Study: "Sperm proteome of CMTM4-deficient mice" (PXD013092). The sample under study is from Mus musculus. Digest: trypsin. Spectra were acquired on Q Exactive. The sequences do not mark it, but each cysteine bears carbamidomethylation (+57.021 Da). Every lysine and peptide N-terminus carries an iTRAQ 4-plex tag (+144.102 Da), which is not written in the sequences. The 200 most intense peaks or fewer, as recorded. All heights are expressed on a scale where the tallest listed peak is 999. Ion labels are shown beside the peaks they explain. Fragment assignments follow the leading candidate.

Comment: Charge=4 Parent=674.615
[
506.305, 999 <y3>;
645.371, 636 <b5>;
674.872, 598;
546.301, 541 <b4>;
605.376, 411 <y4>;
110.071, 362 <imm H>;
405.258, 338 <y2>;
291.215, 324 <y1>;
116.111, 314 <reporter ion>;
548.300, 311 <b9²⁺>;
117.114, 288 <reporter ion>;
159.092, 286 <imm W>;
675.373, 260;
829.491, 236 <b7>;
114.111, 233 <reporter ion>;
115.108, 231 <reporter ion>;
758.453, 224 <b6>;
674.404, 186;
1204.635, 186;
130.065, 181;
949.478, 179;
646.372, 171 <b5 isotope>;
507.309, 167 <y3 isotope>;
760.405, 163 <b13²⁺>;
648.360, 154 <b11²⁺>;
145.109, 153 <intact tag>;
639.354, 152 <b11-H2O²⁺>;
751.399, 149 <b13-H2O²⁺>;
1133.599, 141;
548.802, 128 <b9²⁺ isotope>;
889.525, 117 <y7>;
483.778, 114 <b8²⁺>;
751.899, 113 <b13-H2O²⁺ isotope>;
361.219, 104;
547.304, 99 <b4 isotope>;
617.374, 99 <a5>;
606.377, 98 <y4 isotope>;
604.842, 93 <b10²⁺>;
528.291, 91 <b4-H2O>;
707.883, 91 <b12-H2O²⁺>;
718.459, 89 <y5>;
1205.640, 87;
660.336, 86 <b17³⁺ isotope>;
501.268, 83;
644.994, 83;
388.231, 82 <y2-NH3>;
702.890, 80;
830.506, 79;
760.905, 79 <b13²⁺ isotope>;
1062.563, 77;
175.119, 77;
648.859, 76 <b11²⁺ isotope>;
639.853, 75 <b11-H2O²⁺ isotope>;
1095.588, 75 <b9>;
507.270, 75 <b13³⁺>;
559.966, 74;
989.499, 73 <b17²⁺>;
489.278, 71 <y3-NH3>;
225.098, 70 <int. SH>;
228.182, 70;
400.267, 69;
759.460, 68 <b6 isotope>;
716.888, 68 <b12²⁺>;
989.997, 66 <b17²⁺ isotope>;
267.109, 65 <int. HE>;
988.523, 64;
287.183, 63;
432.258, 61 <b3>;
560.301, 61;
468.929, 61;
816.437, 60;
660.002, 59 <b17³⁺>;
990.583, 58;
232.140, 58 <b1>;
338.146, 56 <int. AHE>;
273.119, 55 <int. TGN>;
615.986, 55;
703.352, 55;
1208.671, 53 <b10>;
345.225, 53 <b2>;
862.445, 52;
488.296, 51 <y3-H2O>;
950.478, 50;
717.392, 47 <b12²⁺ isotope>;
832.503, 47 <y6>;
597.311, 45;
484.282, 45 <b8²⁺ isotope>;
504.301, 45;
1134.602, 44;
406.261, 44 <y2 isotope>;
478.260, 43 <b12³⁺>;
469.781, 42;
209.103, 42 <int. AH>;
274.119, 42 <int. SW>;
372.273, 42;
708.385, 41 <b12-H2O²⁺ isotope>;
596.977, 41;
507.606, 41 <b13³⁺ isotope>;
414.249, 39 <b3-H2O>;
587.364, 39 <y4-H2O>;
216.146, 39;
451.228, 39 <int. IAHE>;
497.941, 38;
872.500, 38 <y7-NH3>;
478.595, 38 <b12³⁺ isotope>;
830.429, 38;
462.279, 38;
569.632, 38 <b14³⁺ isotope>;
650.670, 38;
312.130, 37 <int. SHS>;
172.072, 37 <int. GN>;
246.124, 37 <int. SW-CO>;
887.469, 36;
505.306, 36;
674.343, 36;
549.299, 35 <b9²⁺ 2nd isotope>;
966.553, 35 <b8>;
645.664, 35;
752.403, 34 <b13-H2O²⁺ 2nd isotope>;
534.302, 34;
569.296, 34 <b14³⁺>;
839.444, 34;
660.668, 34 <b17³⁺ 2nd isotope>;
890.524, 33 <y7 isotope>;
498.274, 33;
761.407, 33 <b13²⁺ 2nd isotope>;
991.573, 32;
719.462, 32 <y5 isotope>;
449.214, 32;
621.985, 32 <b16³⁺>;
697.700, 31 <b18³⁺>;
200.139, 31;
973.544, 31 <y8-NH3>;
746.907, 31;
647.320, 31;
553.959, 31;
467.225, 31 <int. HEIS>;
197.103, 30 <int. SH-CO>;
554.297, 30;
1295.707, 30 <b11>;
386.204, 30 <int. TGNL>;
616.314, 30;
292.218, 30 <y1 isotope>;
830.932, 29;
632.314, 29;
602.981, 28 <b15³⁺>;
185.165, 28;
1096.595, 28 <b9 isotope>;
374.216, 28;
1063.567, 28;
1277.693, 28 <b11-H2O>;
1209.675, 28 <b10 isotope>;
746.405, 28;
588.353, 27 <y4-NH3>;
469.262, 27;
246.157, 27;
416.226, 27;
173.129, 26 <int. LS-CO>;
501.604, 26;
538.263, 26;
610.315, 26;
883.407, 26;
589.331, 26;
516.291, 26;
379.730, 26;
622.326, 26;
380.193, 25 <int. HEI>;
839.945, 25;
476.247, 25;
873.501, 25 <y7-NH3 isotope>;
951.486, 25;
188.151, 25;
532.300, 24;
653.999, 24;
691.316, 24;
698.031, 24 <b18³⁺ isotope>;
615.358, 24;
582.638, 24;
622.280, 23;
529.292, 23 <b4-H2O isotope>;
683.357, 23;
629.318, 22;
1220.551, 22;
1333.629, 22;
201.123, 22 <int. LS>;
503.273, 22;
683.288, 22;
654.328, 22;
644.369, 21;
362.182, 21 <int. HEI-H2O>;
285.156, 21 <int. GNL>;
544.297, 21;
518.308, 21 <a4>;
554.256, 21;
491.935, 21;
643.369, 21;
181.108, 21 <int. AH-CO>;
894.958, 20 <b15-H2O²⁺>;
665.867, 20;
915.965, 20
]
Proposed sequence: SLSNVIAHEISHSWTGNLVTNK
Posterior probability: 99%
Modifications: only the fixed ones
Protein: Leukotriene A-4 hydrolase (Lta4h, P24527)
Location: 289-310
Organism: Mus musculus
Measured neutral mass: 2694.431 Da